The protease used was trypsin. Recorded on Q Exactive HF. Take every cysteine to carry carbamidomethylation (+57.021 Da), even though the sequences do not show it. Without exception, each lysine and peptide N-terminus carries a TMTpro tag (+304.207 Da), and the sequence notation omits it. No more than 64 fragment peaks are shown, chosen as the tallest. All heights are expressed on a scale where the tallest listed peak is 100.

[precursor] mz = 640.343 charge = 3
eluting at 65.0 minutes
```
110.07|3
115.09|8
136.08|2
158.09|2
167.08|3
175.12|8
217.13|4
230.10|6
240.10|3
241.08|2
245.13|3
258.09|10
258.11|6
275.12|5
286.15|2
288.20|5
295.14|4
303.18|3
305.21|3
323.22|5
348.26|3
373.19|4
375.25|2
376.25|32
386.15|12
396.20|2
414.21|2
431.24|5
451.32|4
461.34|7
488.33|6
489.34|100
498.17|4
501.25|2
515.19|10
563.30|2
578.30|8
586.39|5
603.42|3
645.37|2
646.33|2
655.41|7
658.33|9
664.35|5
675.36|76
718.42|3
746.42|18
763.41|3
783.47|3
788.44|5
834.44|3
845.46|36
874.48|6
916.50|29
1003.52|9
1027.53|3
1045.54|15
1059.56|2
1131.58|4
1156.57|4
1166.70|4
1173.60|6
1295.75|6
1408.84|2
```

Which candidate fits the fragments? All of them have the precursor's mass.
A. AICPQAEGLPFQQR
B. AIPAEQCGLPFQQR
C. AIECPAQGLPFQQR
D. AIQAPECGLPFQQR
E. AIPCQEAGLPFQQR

Choose E, AIPCQEAGLPFQQR. Matched b and y ions per candidate: 14 for A, 11 for B, 10 for C, 10 for D and 17 for E.

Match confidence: secure, 99%
Interpreted peaks:
489.34	b2
675.36	y5
845.46	y7
376.25	b1
916.50	y8
746.42	b4
1045.54	y9
386.15	PCQ internal
515.19	PCQE internal
258.09	PC internal
658.33	y5-NH3
1003.52	b6
175.12	y1
578.30	y4
461.34	a2
258.11	QE internal
874.48	b5
230.10	PC-CO internal
1173.60	y10
788.44	y6
431.24	y3
586.39	b3
373.19	PFQ internal
1131.58	b8
1156.57	y10-NH3
217.13	PF-CO internal
718.42	a4
348.26	a1
303.18	y2
245.13	PF internal
240.10	QE-H2O internal
305.21	intact tag
1027.53	y9-H2O
414.21	y3-NH3
286.15	y2-NH3
158.09	y1-NH3
501.25	PFQQ internal